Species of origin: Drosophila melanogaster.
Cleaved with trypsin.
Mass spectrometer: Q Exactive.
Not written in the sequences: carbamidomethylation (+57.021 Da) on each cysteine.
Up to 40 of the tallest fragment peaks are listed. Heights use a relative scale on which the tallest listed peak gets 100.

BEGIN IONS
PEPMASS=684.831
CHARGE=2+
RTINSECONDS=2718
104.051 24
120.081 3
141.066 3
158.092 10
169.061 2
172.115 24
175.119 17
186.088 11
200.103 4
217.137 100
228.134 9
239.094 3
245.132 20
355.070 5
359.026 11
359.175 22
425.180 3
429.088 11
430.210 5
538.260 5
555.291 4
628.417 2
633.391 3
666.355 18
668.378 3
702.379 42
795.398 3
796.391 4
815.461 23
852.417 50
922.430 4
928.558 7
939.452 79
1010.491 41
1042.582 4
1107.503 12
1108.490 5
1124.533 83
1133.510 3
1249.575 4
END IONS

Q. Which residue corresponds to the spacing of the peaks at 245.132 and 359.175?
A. Between the peaks lies a gap of 114.043, matching asparagine (N), for which the residue mass is 114.043.

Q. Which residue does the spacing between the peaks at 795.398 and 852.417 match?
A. Difference 57.019, in line with glycine (G) (residue mass 57.021).

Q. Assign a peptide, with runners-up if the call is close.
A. MINASGETQYVR, 99%

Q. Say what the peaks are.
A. 104.051 imm. M | 158.092 y1-17 | 175.119 y1 | 186.088 internal NA | 217.137 a2 | 228.134 internal IN | 245.132 b2 | 359.175 b3 | 430.210 b4 | 666.355 y5 | 795.398 y6 | 852.417 y7 | 922.430 y8-17 | 939.452 y8 | 1010.491 y9 | 1107.503 y10-17 | 1124.533 y10

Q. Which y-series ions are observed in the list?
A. y1, y5, y6, y7, y8, y9 and y10.

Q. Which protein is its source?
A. CG9314 protein (CG9314, A0AMY5), residues 220 to 231; the same sequence is also encoded elsewhere (other genes: 1).

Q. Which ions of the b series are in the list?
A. b2, b3 and b4.

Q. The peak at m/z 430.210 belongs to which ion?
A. The ion b4 gives the peak at m/z 430.210; it corresponds to the first 4 residues (MINA), charge 1+.